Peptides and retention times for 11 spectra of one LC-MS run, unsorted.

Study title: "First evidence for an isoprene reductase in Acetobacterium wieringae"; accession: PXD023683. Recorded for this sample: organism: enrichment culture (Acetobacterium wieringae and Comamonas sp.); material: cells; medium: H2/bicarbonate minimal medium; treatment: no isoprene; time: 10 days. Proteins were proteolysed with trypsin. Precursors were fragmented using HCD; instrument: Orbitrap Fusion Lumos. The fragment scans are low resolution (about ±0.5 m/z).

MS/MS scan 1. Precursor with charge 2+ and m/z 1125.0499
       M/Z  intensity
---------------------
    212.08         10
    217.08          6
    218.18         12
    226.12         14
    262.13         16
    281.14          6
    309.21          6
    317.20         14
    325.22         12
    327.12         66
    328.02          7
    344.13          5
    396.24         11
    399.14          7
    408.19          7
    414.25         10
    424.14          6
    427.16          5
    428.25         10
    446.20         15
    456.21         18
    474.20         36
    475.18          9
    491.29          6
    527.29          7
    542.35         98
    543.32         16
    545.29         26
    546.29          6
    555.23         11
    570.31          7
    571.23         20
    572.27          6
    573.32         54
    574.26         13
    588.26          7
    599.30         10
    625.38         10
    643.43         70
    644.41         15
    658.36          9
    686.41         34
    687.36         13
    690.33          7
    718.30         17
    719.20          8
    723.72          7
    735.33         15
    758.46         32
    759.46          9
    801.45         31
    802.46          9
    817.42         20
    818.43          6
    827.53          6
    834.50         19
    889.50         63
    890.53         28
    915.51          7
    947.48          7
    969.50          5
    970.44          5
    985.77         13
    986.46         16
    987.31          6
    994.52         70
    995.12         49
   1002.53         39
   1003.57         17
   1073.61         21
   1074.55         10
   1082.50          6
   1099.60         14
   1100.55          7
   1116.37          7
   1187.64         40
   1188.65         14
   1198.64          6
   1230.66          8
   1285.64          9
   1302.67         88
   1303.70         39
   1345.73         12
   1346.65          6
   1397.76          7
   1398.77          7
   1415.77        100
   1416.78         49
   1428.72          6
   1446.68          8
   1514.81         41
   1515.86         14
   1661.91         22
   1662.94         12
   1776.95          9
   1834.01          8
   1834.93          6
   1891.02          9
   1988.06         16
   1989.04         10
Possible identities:
- FNPGGDFVIDNAIMDTPQVAK: 99%
Annotation:
y2 218.18
y3 317.20
y5 542.35
y6 643.43
y7 758.46
y8 889.50
y9 1002.53
y10 1073.61
y11 1187.64
y12 1302.67
y13 1415.77
y14 1514.81
y15 1661.91
y16 1776.95
y17 1834.01
y18 1891.02
y19 1988.06
y19++ 994.52
b2 262.13
b6 588.26
b7 735.33
b8 834.50
b9 947.48
y4-NH3 428.25
y6-H2O 625.38
y12-NH3 1285.64
y13-H2O 1397.76
y19-H2O++ 985.77
b4-NH3 399.14
b5-NH3 456.21
b6-H2O 570.31
b6-NH3 571.23
b7-NH3 718.30
b8-NH3 817.42
b12-NH3 1230.66
y5 isotope 543.32
b6-NH3 isotope 572.27
y6 isotope 644.41
b7-NH3 isotope 719.20
y7 isotope 759.46
b8-NH3 isotope 818.43
y8 isotope 890.53
y9 isotope 1003.57
y10 isotope 1074.55
y11 isotope 1188.65
y12 isotope 1303.70
y13 isotope 1416.78
y14 isotope 1515.86
y15 isotope 1662.94
y17 isotope 1834.93
y19 isotope 1989.04
tR = 39.1 min

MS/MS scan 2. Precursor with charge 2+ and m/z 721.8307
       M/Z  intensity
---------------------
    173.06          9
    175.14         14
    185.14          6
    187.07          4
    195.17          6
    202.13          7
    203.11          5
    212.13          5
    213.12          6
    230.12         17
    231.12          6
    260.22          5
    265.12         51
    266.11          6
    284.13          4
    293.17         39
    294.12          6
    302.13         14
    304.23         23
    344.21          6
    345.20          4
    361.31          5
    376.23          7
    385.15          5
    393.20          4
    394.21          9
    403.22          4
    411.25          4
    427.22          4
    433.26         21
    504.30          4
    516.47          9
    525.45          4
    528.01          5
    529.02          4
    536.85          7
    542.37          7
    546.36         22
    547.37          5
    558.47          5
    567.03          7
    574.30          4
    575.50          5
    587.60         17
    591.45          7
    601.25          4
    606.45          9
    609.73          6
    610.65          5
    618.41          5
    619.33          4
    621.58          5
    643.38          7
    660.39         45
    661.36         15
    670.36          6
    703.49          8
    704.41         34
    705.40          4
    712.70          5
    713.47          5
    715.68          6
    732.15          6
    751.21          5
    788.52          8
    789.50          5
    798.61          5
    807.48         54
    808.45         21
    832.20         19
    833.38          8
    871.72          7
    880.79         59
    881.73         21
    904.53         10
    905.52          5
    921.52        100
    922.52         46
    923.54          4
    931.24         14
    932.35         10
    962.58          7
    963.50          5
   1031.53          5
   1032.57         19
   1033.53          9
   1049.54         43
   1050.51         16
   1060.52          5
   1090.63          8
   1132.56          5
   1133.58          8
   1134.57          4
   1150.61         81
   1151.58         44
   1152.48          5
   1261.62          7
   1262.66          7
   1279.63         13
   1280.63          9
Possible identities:
- YETQNFNLEER: 99%
Annotation:
y1 175.14
y2 304.23
y3 433.26
y4 546.36
y5 660.39
y6 807.48
y7 921.52
y8 1049.54
y9 1150.61
y10 1279.63
b2 293.17
b3 394.21
y5-NH3 643.38
y7-NH3 904.53
y8-H2O 1031.53
y8-NH3 1032.57
y8-H2O++ 516.47
y9-H2O 1132.56
y9-NH3 1133.58
y10-H2O 1261.62
b3-H2O 376.23
b4-H2O 504.30
a2 265.12
y4 isotope 547.37
y5 isotope 661.36
y6 isotope 808.45
y7-NH3 isotope 905.52
y7 isotope 922.52
y8-NH3 isotope 1033.53
y8 isotope 1050.51
y9-NH3 isotope 1134.57
y9 isotope 1151.58
y10 isotope 1280.63
tR = 29.8 min

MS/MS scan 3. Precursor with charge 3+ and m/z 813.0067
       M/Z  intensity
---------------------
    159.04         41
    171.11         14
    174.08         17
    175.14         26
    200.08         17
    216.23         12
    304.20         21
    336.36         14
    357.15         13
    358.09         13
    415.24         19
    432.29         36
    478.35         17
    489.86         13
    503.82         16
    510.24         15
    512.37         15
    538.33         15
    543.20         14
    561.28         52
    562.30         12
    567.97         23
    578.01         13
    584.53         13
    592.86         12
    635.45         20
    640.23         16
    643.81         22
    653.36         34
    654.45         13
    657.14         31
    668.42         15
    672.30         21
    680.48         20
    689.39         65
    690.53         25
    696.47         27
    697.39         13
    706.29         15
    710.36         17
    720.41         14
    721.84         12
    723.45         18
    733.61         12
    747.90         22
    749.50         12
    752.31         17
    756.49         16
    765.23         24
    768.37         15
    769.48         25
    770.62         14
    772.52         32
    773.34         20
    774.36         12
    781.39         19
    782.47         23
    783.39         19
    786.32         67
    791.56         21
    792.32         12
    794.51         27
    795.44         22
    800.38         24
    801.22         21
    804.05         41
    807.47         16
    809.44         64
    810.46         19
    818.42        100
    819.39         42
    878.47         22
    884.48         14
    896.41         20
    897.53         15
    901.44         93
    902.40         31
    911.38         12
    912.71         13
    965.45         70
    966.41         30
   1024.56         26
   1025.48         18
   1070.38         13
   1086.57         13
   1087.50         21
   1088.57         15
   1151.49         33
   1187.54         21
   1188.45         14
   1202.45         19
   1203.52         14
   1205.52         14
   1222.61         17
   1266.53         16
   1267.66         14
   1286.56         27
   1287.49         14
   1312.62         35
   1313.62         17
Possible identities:
- IGETHDGVSQM(+15.99)DWM(+15.99)EQEQER: 99%
Annotation:
y1 175.14
y2 304.20
y3 432.29
y4 561.28
y5 689.39
y6 818.42
y7 965.45
y8 1151.49
y9 1266.53
b2 171.11
b5 538.33
b6 653.36
b7 710.36
b8 809.44
b9 896.41
b10 1024.56
b12 1286.56
b12++ 643.81
y3-NH3 415.24
y5-NH3 672.30
y6-H2O 800.38
b9-H2O 878.47
a8 781.39
imm W 159.04
y4 isotope 562.30
b6 isotope 654.45
y5 isotope 690.53
y6 isotope 819.39
y7 isotope 966.41
b10 isotope 1025.48
y9 isotope 1267.66
b12 isotope 1287.49
tR = 26.8 min

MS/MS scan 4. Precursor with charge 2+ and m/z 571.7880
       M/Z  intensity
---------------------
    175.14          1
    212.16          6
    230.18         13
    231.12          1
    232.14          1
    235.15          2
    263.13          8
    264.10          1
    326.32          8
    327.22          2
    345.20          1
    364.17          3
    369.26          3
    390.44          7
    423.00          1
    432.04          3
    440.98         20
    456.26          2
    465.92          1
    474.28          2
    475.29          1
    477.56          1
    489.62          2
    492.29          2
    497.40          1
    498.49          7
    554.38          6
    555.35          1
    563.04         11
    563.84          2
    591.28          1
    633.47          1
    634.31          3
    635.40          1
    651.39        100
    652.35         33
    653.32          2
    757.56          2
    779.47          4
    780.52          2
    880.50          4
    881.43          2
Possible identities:
- FDTKPGQHGR: 99%
Annotation:
y1 175.14
y2 232.14
y3 369.26
y5 554.38
y6 651.39
y6++ 326.32
y7 779.47
y7++ 390.44
y8 880.50
y8++ 440.98
y9++ 498.49
b2 263.13
b3 364.17
b8++ 456.26
y6-NH3 634.31
b4-H2O 474.28
precursor-H2O++ 563.04
y5 isotope 555.35
y6-NH3 isotope 635.40
y6 isotope 652.35
y7 isotope 780.52
y8 isotope 881.43
tR = 20.1 min

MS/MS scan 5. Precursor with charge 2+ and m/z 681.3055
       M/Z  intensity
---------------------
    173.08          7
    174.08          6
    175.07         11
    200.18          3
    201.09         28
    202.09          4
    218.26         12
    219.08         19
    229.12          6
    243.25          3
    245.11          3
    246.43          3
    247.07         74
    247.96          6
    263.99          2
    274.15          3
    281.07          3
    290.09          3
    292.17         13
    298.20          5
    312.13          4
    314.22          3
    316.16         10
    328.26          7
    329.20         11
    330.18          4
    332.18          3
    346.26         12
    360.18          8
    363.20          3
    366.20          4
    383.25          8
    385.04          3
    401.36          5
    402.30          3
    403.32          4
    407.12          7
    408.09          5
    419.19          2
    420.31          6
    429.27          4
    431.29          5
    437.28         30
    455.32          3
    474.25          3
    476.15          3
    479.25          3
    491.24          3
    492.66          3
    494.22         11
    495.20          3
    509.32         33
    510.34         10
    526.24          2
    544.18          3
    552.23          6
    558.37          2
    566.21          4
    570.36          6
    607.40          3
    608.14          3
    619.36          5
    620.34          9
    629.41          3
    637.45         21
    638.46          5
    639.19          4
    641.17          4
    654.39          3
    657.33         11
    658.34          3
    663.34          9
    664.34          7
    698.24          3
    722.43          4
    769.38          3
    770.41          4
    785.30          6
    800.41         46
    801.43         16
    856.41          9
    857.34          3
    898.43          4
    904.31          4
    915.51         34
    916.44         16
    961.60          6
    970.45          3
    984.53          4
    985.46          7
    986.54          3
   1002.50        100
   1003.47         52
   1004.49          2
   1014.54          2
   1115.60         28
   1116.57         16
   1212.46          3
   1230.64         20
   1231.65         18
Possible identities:
- MDISDYQYQAK: 99%
Annotation:
y2 218.26
y3 346.26
y4 509.32
y5 637.45
y6 800.41
y7 915.51
y8 1002.50
y9 1115.60
y10 1230.64
b2 247.07
b3 360.18
y2-H2O 200.18
y2-NH3 201.09
y3-H2O 328.26
y3-NH3 329.20
y5-H2O 619.36
y5-NH3 620.34
y7-NH3 898.43
y8-H2O 984.53
y8-NH3 985.46
b2-H2O 229.12
b4-H2O 429.27
b5-H2O 544.18
a2 219.08
a3 332.18
a4 419.19
y4 isotope 510.34
y5 isotope 638.46
y6 isotope 801.43
y7 isotope 916.44
y8-NH3 isotope 986.54
y8 isotope 1003.47
y9 isotope 1116.57
y10 isotope 1231.65
tR = 29.6 min

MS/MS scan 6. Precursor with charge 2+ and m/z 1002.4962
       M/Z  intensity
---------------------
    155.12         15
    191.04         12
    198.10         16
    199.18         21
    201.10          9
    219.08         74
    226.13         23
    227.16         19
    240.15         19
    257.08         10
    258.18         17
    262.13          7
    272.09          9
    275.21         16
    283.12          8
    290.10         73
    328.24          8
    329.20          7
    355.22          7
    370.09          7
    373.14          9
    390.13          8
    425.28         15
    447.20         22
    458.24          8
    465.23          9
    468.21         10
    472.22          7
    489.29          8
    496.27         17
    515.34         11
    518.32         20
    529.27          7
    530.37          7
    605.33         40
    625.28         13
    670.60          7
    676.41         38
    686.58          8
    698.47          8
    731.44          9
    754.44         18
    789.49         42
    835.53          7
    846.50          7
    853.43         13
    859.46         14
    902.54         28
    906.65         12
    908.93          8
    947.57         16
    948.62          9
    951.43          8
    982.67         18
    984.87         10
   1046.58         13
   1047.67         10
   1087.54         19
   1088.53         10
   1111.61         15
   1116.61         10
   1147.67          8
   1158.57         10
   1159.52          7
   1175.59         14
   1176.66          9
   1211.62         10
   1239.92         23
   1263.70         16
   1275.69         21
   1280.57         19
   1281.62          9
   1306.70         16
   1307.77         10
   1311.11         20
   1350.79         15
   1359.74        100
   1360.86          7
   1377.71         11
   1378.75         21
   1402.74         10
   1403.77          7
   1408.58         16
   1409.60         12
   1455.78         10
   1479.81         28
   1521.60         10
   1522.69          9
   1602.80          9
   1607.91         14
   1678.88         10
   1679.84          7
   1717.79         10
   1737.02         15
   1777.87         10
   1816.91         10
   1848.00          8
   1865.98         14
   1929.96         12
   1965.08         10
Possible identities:
- IIVDGEAMEVTDEINLDK: 99%
Annotation:
y2 262.13
y4 489.29
y6 731.44
y7 846.50
y8 947.57
y9 1046.58
y10 1175.59
y11 1306.70
y12 1377.71
y15 1678.88
y16 1777.87
b7 698.47
b11 1158.57
b13 1402.74
y4-NH3 472.22
a2 199.18
a7 670.60
y8 isotope 948.62
y9 isotope 1047.67
b11 isotope 1159.52
y10 isotope 1176.66
y11 isotope 1307.77
b13 isotope 1403.77
y15 isotope 1679.84
tR = 37.0 min

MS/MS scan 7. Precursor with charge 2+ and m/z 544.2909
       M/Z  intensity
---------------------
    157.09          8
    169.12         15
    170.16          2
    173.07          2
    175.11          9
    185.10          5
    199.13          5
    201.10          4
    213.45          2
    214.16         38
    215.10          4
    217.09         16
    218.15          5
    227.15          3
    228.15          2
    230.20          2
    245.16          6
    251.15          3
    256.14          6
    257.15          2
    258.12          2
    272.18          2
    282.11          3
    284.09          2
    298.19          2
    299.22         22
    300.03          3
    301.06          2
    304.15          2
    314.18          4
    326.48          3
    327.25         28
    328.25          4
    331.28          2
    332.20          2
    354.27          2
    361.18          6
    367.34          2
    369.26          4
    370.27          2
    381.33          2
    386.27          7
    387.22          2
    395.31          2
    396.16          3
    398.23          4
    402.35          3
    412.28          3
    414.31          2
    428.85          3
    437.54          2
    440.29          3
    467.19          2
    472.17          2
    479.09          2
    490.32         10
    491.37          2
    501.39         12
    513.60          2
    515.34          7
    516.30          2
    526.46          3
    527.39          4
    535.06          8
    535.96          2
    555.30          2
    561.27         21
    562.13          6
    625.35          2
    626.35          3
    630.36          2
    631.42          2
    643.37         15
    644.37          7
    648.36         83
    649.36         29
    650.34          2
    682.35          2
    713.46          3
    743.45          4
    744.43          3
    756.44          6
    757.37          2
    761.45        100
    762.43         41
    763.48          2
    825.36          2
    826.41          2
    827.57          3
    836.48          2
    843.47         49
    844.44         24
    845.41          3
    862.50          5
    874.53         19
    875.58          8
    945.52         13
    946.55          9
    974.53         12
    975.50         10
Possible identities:
- AAAILSAEADR: 99%
Annotation:
y1 175.11
y3 361.18
y4 490.32
y5 561.27
y6 648.36
y7 761.45
y8 874.53
y9 945.52
b3 214.16
b4 327.25
b5 440.29
b6 527.39
y1-H2O 157.09
y7-H2O 743.45
a4 299.22
y4 isotope 491.37
y5 isotope 562.13
y6 isotope 649.36
y7 isotope 762.43
y8 isotope 875.58
y9 isotope 946.55
tR = 28.3 min

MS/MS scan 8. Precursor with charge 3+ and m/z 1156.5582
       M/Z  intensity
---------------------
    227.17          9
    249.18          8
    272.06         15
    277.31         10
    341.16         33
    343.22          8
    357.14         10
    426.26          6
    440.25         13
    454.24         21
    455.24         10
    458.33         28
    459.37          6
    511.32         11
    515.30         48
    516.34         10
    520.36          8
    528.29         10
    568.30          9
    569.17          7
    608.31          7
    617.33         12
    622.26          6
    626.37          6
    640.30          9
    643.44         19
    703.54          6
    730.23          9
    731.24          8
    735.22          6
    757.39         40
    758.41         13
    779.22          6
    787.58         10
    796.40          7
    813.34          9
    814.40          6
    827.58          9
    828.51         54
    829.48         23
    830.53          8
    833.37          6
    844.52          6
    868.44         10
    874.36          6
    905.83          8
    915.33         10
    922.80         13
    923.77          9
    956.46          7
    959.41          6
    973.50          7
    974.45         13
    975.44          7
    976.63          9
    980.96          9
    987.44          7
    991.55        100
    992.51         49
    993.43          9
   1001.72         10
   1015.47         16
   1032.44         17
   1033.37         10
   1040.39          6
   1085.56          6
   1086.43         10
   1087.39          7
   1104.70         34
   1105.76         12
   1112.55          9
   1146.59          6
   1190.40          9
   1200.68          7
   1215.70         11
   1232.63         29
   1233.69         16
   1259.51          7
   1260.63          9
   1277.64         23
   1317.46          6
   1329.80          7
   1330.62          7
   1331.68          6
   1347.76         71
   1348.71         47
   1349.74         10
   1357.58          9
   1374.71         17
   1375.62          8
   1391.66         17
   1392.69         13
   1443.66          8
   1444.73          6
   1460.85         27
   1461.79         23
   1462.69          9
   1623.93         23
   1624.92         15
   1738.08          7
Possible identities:
- SALANAENNFNMNPENLYIDQIYANQGPTLK: 99%
Annotation:
y4 458.33
y5 515.30
y6 643.44
y7 757.39
y8 828.51
y9 991.55
y10 1104.70
y11 1232.63
y12 1347.76
y13 1460.85
y14 1623.93
b3 272.06
b4 343.22
b6 528.29
b10 1032.44
b11 1146.59
b12 1277.64
b13 1391.66
y6-NH3 626.37
y9-H2O 973.50
y9-NH3 974.45
y11-NH3 1215.70
y12-H2O 1329.80
y12-NH3 1330.62
b6-NH3 511.32
b7-NH3 640.30
b9-NH3 868.44
b10-NH3 1015.47
b12-H2O 1259.51
b12-NH3 1260.63
b13-NH3 1374.71
b5-NH3 or y4-H2O 440.25
y4 isotope 459.37
y5 isotope 516.34
y7 isotope 758.41
y8 isotope 829.48
y9-NH3 isotope 975.44
y9 isotope 992.51
b10 isotope 1033.37
y10 isotope 1105.76
y11 isotope 1233.69
y12-NH3 isotope 1331.68
y12 isotope 1348.71
b13-NH3 isotope 1375.62
b13 isotope 1392.69
y13 isotope 1461.79
y14 isotope 1624.92
tR = 40.0 min

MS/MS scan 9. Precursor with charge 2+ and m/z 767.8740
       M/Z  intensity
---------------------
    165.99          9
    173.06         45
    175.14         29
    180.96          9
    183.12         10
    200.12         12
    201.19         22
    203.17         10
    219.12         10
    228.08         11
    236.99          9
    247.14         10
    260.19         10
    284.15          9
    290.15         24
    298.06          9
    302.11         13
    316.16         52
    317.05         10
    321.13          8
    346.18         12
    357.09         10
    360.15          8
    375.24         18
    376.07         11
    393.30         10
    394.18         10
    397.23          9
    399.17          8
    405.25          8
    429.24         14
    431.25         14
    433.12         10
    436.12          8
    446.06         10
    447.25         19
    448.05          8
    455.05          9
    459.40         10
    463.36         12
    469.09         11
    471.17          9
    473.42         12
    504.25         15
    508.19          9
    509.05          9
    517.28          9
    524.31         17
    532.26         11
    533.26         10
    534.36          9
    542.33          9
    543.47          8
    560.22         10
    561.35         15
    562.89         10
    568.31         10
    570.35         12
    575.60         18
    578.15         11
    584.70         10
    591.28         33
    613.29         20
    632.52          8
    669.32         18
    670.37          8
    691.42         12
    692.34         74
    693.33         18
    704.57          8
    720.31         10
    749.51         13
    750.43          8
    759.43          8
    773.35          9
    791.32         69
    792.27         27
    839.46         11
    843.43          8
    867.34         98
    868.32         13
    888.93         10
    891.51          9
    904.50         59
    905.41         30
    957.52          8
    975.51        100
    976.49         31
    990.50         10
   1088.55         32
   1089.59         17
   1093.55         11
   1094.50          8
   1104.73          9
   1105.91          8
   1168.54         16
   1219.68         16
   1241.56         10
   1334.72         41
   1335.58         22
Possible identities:
- TVDMLALVTGEDDR: 99%
Annotation:
y1 175.14
y2 290.15
y3 405.25
y5 591.28
y6 692.34
y7 791.32
y8 904.50
y9 975.51
y10 1088.55
y11 1219.68
y12 1334.72
b2 201.19
b3 316.16
b4 447.25
b5 560.22
b8 843.43
y7-H2O 773.35
y9-H2O 957.52
b2-H2O 183.12
b4-H2O 429.24
b5-H2O 542.33
b6-H2O 613.29
a2 173.06
a5 532.26
y6 isotope 693.33
y7 isotope 792.27
y8 isotope 905.41
y9 isotope 976.49
y10 isotope 1089.59
y12 isotope 1335.58
tR = 40.0 min

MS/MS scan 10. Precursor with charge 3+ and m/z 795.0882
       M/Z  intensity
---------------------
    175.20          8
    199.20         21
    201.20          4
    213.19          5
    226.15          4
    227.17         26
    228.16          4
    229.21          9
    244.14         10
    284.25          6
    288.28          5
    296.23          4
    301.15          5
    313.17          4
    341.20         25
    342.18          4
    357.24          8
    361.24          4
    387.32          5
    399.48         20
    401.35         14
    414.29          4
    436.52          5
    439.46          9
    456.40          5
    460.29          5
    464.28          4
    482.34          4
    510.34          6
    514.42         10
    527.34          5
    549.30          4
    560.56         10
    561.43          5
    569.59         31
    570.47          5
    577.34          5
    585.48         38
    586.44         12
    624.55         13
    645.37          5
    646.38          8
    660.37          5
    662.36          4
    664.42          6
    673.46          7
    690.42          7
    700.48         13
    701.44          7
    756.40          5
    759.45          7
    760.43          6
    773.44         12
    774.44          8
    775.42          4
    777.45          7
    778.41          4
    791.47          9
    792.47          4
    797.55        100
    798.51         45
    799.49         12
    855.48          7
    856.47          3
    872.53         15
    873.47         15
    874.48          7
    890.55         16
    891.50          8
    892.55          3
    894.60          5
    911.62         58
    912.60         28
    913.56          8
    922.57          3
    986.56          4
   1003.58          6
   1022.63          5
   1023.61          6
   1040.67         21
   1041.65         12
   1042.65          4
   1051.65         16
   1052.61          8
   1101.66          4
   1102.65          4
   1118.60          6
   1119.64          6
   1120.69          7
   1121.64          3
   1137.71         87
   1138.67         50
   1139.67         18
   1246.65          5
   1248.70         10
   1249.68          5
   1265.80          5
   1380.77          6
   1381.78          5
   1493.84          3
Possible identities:
- LLGENYTVLDQPENPDAILLR: 99%
Annotation:
y1 175.20
y2 288.28
y3 401.35
y3++ 201.20
y4 514.42
y5 585.48
y6 700.48
y7 797.55
y7++ 399.48
y8 911.62
y9 1040.67
y10 1137.71
y10++ 569.59
y11 1265.80
y12 1380.77
y13 1493.84
b2 227.17
b3 284.25
b5 527.34
b6 690.42
b7 791.47
b8 890.55
b9 1003.58
b10 1118.60
b11 1246.65
y8-NH3 894.60
y9-H2O 1022.63
y9-NH3 1023.61
y10-NH3 1120.69
y11-NH3 1248.70
b5-NH3 510.34
b6-NH3 673.46
b7-H2O 773.44
b8-H2O 872.53
a2 199.20
y5 isotope 586.44
y6 isotope 701.44
b7 isotope 792.47
y7 isotope 798.51
b8 isotope 891.50
y8 isotope 912.60
y9 isotope 1041.65
y10-NH3 isotope 1121.64
y10 isotope 1138.67
y11-NH3 isotope 1249.68
y12 isotope 1381.78
tR = 39.8 min

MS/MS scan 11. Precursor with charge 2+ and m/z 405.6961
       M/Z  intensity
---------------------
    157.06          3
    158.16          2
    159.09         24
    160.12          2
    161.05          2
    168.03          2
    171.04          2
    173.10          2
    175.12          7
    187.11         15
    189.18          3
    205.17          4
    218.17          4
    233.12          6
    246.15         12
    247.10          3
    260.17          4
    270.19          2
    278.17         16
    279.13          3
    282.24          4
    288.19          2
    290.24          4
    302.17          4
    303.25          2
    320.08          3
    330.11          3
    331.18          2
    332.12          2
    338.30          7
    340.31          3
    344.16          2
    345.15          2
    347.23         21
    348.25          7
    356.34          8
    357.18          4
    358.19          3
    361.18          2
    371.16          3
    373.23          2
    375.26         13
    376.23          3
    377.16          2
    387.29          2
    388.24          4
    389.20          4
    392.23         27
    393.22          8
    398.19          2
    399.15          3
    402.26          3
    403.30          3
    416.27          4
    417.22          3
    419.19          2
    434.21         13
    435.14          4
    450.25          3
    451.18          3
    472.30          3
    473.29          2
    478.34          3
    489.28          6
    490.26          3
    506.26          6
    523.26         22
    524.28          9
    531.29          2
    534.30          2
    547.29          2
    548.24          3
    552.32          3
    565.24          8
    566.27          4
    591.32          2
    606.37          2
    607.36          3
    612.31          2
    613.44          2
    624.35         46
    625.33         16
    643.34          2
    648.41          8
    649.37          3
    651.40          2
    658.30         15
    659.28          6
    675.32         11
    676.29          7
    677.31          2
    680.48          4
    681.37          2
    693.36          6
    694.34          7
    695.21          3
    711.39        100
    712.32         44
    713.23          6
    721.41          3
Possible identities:
- VSTMNMK: 95%
Annotation:
y2 278.17
y3 392.23
y4 523.26
y5 624.35
y6 711.39
b2 187.11
b3 288.19
b4 419.19
y3-NH3 375.26
y4-NH3 506.26
y6-H2O 693.36
y6-NH3 694.34
y6-H2O++ 347.23
b3-H2O 270.19
a2 159.09
y3-NH3 isotope 376.23
y3 isotope 393.22
y4 isotope 524.28
y5 isotope 625.33
y6-NH3 isotope 695.21
y6 isotope 712.32
tR = 23.6 min